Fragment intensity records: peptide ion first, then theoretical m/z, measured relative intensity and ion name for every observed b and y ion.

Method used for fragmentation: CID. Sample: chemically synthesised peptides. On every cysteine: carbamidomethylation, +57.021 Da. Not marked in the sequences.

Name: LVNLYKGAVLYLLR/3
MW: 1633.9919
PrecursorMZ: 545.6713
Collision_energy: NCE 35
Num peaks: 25
213.160 6 b2
282.679 3 y4^2
288.203 4 y2
327.203 2 b3
339.221 8 y5^2
388.755 2 y6^2
401.287 11 y3
430.255 2 b8^2
440.287 3 b4
479.790 5 b9^2
536.332 10 b10^2
564.350 27 y4
598.364 6 y10^2
603.350 3 b5
617.863 4 b11^2
654.906 3 y11^2
674.405 2 b12^2
677.434 11 y5
711.927 100 y12^2
731.445 2 b6
761.461 4 y13^2
776.503 2 y6
859.504 5 b8
958.572 10 b9
1071.656 2 b10

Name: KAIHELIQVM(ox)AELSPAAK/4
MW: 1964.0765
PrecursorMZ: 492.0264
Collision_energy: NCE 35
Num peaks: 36
193.624 1 y4^2
237.140 1 y5^2
290.166 1 b5^2
293.682 2 y6^2
346.708 2 b6^2
358.203 3 y7^2
386.240 10 y4
393.721 100 y8^2
403.250 4 b7^2
417.569 26 b11^3
450.282 2 b4
460.583 48 b12^3
467.279 33 b8^2
473.272 36 y5
498.278 4 b13^3
516.814 68 b9^2
527.289 8 b14^3
551.627 2 y15^3
579.325 2 b5
580.803 4 y11^2
583.319 3 b16^3
586.356 53 y6
589.322 3 y16^3
590.331 54 b10^2
606.998 3 b17^3
613.001 2 y17^3
625.850 36 b11^2
637.345 3 y12^2
690.371 37 b12^2
692.409 2 b6
715.398 12 y7
746.913 5 b13^2
786.436 27 y8
790.429 2 b14^2
874.474 1 b16^2
933.471 1 y9

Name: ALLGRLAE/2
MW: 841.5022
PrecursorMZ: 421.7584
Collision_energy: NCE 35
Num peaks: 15
148.060 10 y1
185.128 37 b2
219.098 4 y2
298.213 15 b3
329.698 52 y6^2
332.182 2 y3
348.232 8 b7^2
355.234 5 b4
386.240 7 y7^2
488.283 2 y4
511.335 5 b5
545.304 46 y5
624.419 6 b6
658.388 100 y6
695.456 26 b7

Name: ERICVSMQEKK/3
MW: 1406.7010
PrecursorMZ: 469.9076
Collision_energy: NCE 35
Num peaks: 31
143.579 3 b2^2
147.113 16 y1
200.121 2 b3^2
266.658 11 y4^2
275.208 78 y2
280.136 20 b4^2
286.151 12 b2
329.671 15 b5^2
332.178 20 y5^2
373.187 40 b6^2
375.694 39 y6^2
399.235 13 b3
404.250 23 y3
425.229 13 y7^2
438.707 51 b7^2
502.736 17 b8^2
505.244 9 y8^2
532.309 67 y4
559.266 91 b4
561.786 12 y9^2
567.258 85 b9^2
631.305 22 b10^2
639.836 4 y10^2
658.334 69 b5
663.349 81 y5
745.366 50 b6
750.381 100 y6
849.450 10 y7
876.407 22 b7
1004.465 8 b8
1133.508 10 b9

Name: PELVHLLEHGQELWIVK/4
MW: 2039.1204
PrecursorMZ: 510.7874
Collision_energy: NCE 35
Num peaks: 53
147.113 4 y1
227.103 16 b2
246.181 13 y2
273.176 1 y4^2
288.661 48 b5^2
329.718 2 y5^2
340.187 16 b3
345.203 16 b6^2
356.866 18 b9^3
359.265 11 y3
370.542 4 y9^3
375.873 11 b10^3
394.239 1 y6^2
401.745 3 b7^2
413.556 2 y10^3
418.559 51 b11^3
439.255 16 b4
451.250 1 y11^3
458.269 4 y7^2
461.574 55 b12^3
466.266 11 b8^2
486.779 8 y8^2
488.945 19 y12^3
499.268 21 b13^3
534.795 69 b9^2
545.345 33 y4
555.309 16 y9^2
561.295 29 b14^3
563.306 14 b10^2
567.654 12 y14^3
576.314 35 b5
598.989 3 b15^3
605.349 76 y15^3
619.830 18 y10^2
627.336 11 b11^2
632.012 2 b16^3
648.363 77 y16^3
658.429 25 y5
676.372 40 y11^2
689.398 4 b6
691.857 41 b12^2
732.914 100 y12^2
748.399 68 b13^2
787.471 33 y6
801.444 17 y13^2
802.482 6 b7
841.438 69 b14^2
850.978 2 y14^2
897.981 31 b15^2
915.530 4 y7
931.525 8 b8
972.551 10 y8
1109.610 1 y9

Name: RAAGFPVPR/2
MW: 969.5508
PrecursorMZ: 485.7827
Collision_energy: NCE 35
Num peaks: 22
175.119 29 y1
228.146 20 b2
234.650 1 y4^2
272.172 23 y2
299.183 4 b3
300.666 4 b6^2
336.695 2 y6^2
350.200 1 b7^2
356.204 6 b4
371.240 32 y3
372.214 9 y7^2
398.727 20 b8^2
407.732 3 y8^2
468.293 76 y4
503.272 32 b5
600.325 8 b6
615.361 8 y5
672.383 31 y6
699.394 100 b7
743.420 38 y7
796.446 21 b8
814.457 55 y8

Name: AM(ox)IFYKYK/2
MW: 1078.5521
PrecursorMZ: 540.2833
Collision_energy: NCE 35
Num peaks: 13
219.080 34 b2
310.176 17 y2
332.164 23 b3
431.247 5 y6^2
438.271 11 y3
479.232 7 b4
504.765 21 y7^2
601.334 39 y4
642.296 9 b5
748.403 80 y5
770.391 4 b6
861.487 100 y6
933.454 13 b7

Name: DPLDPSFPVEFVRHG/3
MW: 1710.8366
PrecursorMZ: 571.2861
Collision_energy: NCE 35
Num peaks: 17
185.103 1 y3^2
213.087 2 b2
308.172 2 y5^2
326.171 7 b3
369.199 1 y3
441.198 20 b4
468.268 2 y4
470.754 3 y8^2
544.288 4 y9^2
587.804 1 y10^2
615.336 3 y5
636.330 100 y11^2
693.844 22 y12^2
744.379 3 y6
750.386 10 y13^2
772.351 4 b7
940.500 3 y8

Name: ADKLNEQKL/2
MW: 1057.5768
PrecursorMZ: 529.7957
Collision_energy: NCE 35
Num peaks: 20
187.071 1 b2
259.153 1 y4^2
260.197 18 y2
315.166 11 b3
316.174 3 y5^2
336.172 1 b6^2
388.255 15 y3
400.201 4 b7^2
428.250 48 b4
436.764 100 y7^2
464.248 38 b8^2
494.277 18 y8^2
517.298 9 y4
542.293 6 b5
631.341 32 y5
671.336 31 b6
744.425 28 y6
799.394 41 b7
872.520 5 y7
927.489 8 b8

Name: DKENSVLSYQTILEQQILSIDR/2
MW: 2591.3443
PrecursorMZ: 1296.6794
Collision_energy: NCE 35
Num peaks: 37
403.230 2 y3
487.215 2 b4
490.262 17 y4
574.247 2 b5
603.346 17 y5
673.315 8 b6
716.430 12 y6
786.399 13 b7
844.489 16 y7
873.431 5 b8
874.939 3 b15^2
903.983 1 y15^2
938.968 1 b16^2
972.547 38 y8
1036.495 10 b9
1052.052 1 b18^2
1053.576 2 y18^2
1101.590 53 y9
1110.597 1 y19^2
1152.110 2 b20^2
1164.553 12 b10
1175.118 1 y20^2
1214.674 100 y10
1239.166 54 y21^2
1265.601 9 b11
1327.758 30 y11
1378.685 20 b12
1428.806 50 y12
1491.769 11 b13
1556.864 39 y13
1620.812 10 b14
1719.928 34 y14
1748.870 5 b15
1806.960 58 y15
1876.929 4 b16
1920.044 36 y16
1990.013 6 b17

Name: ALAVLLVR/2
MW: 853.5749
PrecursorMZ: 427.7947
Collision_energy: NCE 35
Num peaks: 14
175.119 5 y1
185.128 34 b2
256.166 23 b3
274.187 25 y2
335.734 7 y6^2
355.234 36 b4
387.271 38 y3
392.276 4 y7^2
468.318 25 b5
500.355 69 y4
581.402 19 b6
599.424 35 y5
670.461 100 y6
680.471 7 b7

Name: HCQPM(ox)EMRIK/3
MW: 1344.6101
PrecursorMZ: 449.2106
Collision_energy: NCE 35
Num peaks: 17
147.113 8 y1
262.108 38 b4^2
274.173 23 y4^2
298.097 23 b2
335.625 23 b5^2
400.147 15 b6^2
416.298 31 y3
426.155 100 b3
460.738 46 y7^2
543.718 46 b8^2
547.338 38 y4
600.260 69 b9^2
604.783 77 y9^2
670.244 8 b5
676.381 69 y5
799.286 15 b6
920.469 8 y7

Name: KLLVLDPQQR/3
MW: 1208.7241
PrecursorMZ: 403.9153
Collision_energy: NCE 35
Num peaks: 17
242.186 2 b2
264.648 100 y4^2
284.215 5 b5^2
303.178 6 y2
322.162 23 y5^2
341.729 26 b6^2
355.270 4 b3
378.704 4 y6^2
390.255 3 b7^2
428.238 2 y7^2
431.236 4 y3
454.339 26 b4
518.313 2 b9^2
528.289 31 y4
567.423 12 b5
643.316 7 y5
682.450 33 b6

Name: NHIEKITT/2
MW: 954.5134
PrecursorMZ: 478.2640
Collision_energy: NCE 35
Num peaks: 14
221.113 23 y2
252.109 97 b2
334.197 2 y3
365.193 40 b3
368.211 6 b6^2
418.735 94 b7^2
421.243 45 y7^2
462.292 11 y4
494.236 13 b4
591.335 45 y5
622.331 16 b5
704.419 100 y6
735.415 34 b6
836.462 8 b7